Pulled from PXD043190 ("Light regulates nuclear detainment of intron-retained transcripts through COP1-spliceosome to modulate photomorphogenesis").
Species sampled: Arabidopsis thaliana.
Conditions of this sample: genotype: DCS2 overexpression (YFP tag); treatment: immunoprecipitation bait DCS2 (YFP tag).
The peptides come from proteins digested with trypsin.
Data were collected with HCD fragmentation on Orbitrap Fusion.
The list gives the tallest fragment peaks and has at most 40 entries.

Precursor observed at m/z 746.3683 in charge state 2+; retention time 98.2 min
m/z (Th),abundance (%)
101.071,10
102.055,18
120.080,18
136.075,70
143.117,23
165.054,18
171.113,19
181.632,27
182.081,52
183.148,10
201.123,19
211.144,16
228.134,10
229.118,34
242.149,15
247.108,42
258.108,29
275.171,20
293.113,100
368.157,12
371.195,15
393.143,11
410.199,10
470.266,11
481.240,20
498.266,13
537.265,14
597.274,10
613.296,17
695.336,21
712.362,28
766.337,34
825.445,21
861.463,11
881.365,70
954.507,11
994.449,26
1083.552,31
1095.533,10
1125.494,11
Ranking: {"AGAANLDVIQEVEY": "very likely"}
PTMs: none
Elemental formula: C65H102N16O24
Error: -2.2 ppm
Explained intensity: 41%
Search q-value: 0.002
Precursor neutral mass: 1490.722 Da
Termini: one end was not made by the enzyme
Explained peaks:
182.08: y_1
498.27: b_6
613.30: b_7
712.36: b_8
825.45: b_9
293.11: y_2-18
368.16: b_5-17
481.24: b_6-17
695.34: b_8-17
101.07: a_2
371.20: int. IQE
102.06: Imm-E
136.08: Imm-Y